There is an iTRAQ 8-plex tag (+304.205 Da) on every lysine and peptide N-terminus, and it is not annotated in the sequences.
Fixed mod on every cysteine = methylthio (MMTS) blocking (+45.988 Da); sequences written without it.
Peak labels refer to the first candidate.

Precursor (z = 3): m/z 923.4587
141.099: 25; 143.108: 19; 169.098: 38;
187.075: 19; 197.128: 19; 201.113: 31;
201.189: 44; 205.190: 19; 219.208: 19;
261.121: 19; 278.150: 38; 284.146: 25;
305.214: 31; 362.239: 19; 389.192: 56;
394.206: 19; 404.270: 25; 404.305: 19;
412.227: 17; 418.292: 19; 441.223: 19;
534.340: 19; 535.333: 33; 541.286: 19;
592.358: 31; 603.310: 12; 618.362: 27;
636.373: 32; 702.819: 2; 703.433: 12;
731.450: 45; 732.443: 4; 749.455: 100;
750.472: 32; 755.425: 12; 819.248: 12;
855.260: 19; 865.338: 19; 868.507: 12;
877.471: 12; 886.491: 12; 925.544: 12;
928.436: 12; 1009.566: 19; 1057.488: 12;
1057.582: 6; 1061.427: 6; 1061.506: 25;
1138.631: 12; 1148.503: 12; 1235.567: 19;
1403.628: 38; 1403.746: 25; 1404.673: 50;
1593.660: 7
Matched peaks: 749.455 = b4; 731.450 = b4-H2O; 1403.628 = y14; 636.373 = b3; 305.214 = tag ion; 618.362 = b3-H2O; 1061.506 = y10; 1009.566 = b6; 1235.567 = y12; 1148.503 = y11
Match: VMTIPYQPMPASSPVICAGGQDR
Estimated probability: 0.90
Other possibilities: none found
Intensity explained: 28%
Bonds covered: 7 of 22
Protein: Poly(rC)-binding protein 1 (PCBP1, Q15365)
Organism: Homo sapiens

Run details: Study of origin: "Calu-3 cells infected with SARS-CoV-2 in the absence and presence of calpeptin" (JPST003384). Source species: Homo sapiens. Conditions of this sample: strain: Calu-3; material: cells. Proteins were digested with trypsin. Instrument | TripleTOF 5600.